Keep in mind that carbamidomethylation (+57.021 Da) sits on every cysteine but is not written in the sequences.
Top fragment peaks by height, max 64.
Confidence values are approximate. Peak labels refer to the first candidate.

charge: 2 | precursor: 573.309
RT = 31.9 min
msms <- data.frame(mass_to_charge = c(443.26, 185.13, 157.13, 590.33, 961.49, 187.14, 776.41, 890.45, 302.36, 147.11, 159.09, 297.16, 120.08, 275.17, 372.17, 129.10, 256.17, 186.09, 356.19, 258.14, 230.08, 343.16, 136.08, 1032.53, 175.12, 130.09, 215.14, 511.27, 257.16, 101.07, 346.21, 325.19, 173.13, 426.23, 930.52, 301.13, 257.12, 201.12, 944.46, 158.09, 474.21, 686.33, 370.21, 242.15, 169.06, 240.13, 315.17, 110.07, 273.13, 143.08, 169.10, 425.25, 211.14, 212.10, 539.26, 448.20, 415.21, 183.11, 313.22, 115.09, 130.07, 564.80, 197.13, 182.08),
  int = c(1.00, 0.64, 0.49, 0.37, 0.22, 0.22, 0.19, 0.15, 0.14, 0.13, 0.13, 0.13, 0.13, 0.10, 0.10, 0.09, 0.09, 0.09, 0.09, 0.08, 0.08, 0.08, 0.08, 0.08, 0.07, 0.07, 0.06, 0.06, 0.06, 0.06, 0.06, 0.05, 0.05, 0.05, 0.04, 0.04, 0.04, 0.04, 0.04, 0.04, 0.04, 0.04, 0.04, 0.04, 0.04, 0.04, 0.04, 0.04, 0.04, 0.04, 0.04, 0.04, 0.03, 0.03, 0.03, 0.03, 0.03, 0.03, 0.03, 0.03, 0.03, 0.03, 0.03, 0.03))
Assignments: y1 = 147.11; y2 = 275.17; y3 = 346.21; y4 = 443.26; y5 = 590.33; y6 = 776.41; y7 = 890.45; y8 = 961.49; y9 = 1032.53; b2 = 185.13; b3 = 256.17; b4 = 370.21; y1-18 = 129.10; y1-17 = 130.09; y2-18 = 257.16; y2-17 = 258.14; y4-18 = 425.25; y4-17 = 426.23; y8-17 = 944.46; b5-17 = 539.26; b6-17 = 686.33; a2 = 157.13; p-17^2 = 564.80; AA-28 internal = 115.09; AA internal = 143.08; AN-28 internal = 158.09; PA internal = 169.10; AN internal = 186.09; AAN internal = 257.12; NW-28 internal = 273.13; PAQ internal = 297.16; NW internal = 301.13; ANW internal = 372.17; NWF internal = 448.20; Imm-Q = 101.07; Imm-F = 120.08; Imm-W = 159.09
Candidate: LAANWFPAQK (confidence 0.99)
PTMs: none | Calculated monoisotopic mass: 1144.6029 Da | Share of listed intensity explained: 76% | Bonds covered: 9 of 9 | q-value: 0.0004 | Measured neutral mass: 1144.603 Da

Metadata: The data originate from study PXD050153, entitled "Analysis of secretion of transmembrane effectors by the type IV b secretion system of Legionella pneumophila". The sample analysed here came from Legionella pneumophila. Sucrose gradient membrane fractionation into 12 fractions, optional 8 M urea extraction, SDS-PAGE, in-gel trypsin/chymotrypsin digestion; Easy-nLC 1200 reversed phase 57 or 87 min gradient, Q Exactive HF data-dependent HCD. Protein digestion was performed with trypsin. The experiment used HCD for fragmentation.